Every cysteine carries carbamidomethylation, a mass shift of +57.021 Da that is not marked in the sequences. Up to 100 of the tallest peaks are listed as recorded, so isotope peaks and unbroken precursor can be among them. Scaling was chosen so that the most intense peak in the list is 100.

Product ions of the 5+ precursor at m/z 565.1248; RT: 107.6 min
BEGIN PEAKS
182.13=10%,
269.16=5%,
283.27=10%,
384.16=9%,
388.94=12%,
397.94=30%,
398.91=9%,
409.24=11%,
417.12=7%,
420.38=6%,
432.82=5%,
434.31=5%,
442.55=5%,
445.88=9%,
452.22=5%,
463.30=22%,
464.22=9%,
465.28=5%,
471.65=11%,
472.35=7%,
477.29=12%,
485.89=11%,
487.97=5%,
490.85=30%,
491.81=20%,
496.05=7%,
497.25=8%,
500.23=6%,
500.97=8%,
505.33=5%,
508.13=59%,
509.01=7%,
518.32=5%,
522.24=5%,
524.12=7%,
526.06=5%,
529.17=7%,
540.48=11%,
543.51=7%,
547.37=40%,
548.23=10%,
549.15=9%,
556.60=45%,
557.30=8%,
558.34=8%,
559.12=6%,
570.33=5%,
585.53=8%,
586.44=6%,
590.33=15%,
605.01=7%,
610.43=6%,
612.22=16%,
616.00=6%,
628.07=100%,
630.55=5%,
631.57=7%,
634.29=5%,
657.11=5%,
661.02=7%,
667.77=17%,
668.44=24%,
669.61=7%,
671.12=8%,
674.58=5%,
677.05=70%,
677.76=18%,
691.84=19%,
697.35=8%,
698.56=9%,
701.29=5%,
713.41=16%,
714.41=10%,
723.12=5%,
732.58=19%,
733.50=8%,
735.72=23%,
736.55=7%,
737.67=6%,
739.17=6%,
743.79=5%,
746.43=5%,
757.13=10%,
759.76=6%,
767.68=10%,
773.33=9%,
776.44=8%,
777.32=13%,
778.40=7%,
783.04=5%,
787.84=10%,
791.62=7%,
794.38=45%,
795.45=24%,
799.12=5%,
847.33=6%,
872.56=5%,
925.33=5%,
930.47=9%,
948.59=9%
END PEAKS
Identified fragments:
| m/z | ion |
|---|---|
| 463.30 | y4 |
| 610.43 | y5 +F |
| 697.35 | y6 +S |
| 794.38 | y7 +P |
| 397.94 | y7^2 |
| 677.05 | y12^2 |
| 735.72 | b13^2 |
| 490.85 | b13^3 |
| 628.07 | b17^3 |
| 776.44 | y7-H2O |
| 795.45 | y7 M+1 |
Potential peptides:
1) RLPPLRKGEVLPLPEANFPSFPLPH - 0.90
PTMs: none | Calculated monoisotopic mass: 2820.5803 Da | Precursor error: +2.6 ppm | Explained intensity: 30% | Cleavages seen: 6 of 24 | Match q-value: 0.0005 | Protein match: Histidine-rich glycoprotein (HRG, P04196) | Residues the ladder does not order: R1-L13, P14-N17, P22-H25

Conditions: The sample was sourced from Homo sapiens. Sample conditions: method: Orbitrap Fusion Lumos, chymotrypsin digest, CID. Digest: chymotrypsin. Ions fragmented via CID. Expect fragment mass errors of up to 0.5 m/z.